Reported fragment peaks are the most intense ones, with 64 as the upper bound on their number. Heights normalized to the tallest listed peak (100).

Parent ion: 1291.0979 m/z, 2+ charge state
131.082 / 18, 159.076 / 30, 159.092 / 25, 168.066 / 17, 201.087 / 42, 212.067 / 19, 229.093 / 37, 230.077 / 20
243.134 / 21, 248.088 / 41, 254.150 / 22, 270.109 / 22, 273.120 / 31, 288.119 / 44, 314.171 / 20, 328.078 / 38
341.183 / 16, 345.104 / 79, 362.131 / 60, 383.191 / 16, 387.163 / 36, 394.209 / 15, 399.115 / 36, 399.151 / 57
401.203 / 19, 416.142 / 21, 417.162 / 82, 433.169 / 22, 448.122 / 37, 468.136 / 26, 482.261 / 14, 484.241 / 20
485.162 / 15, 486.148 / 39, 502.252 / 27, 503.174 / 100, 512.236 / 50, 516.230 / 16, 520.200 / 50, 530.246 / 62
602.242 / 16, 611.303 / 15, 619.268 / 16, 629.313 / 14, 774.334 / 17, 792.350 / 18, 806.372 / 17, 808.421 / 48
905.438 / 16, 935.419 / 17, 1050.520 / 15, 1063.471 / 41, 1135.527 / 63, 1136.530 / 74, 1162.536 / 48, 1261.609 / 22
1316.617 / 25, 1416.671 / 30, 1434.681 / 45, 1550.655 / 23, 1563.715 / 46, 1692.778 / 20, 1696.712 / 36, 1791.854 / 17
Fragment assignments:
y5-NH3	503.174
b4	417.162
y3-NH3	345.104
b5	530.246
y3	362.131
b4-H2O	399.151
b5-H2O	512.236
y5	520.200
b14	1563.715
b13	1434.681
b3	288.119
int(AE)	201.087
y2	248.088
int(NN)	229.093
int(SANN)	387.163
int(SAN)	273.120
b13-H2O	1416.671
int(SA)	159.076
a5	502.252
b3-H2O	270.109
y4	433.169
y4-NH3	416.142
int(EI)	243.134
int(AEI)	314.171
y2-H2O	230.077
int(SAEI)	401.203
int(SA-CO)	131.082
y8-NH3	774.334
y6-NH3	602.242
y6	619.268
b6-H2O	611.303
b6	629.313
Proposed sequence: ESAEIVGDNYDKIEQVATVSANND, 0.90
Mods: none
Calculated monoisotopic mass: 2580.1827 Da
Matched intensity: 58%
Bonds covered: 11 of 23
Peptide ends: one end was not made by the enzyme
Order taken from the database: E1-A3, G7-I13, Q15-T18, N23-D24

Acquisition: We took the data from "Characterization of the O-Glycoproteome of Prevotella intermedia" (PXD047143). The sample material stems from Prevotella intermedia ATCC 25611 = DSM 20706. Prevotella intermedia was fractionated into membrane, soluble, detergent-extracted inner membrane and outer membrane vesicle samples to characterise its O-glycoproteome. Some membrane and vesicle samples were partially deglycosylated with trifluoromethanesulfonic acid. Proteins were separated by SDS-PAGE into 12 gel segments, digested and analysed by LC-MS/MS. Protein digestion was performed with trypsin. The instrument was Orbitrap Fusion Lumos.